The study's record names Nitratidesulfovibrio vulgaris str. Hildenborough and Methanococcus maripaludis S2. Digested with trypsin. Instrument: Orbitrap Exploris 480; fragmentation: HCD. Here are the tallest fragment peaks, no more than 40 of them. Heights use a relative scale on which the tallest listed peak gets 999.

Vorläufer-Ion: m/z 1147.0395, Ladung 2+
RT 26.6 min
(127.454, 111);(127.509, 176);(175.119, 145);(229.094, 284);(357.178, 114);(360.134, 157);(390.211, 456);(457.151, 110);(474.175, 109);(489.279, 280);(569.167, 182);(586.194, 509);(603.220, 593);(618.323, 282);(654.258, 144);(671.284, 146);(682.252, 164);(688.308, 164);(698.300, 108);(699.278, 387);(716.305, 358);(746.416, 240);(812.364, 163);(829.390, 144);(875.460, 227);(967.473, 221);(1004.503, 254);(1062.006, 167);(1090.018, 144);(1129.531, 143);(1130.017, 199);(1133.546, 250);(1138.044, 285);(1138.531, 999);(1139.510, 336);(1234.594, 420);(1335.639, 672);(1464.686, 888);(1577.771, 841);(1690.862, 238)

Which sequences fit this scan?
NGGMNEIIETTEEEKEVSQR, 99%

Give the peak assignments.
175.12 [y1], 229.09 [b3], 357.18 [internal-NEI], 360.13 [b4], 390.21 [y3], 457.15 [b5-NH3], 474.18 [b5], 489.28 [y4], 586.19 [b6-NH3], 603.22 [b6], 618.32 [y5], 688.31 [a7], 698.30 [b7-H2O], 699.28 [b7-NH3], 716.31 [b7], 746.42 [y6], 812.36 [b8-NH3], 829.39 [b8], 875.46 [y7], 967.47 [y16^2], 1004.50 [y8], 1090.02 [y19^2], 1133.55 [y9], 1138.53 [precursor-NH3^2], 1234.59 [y10], 1335.64 [y11], 1464.69 [y12], 1577.77 [y13], 1690.86 [y14]

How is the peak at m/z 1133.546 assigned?
The identity of the m/z 1133.546 peak is y9: the last 9 residues (EEEKEVSQR), charge 1+.

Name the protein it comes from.
ABC transporter ATPase subunit (MMP0272, Q6M0J8, Methanococcus maripaludis), residues 210 to 229.

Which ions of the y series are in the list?
y1, y3, y4, y5, y6, y7, y8, y9, y10, y11, y12, y13, y14, y16 and y19.

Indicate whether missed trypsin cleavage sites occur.
After K15; 1 in total.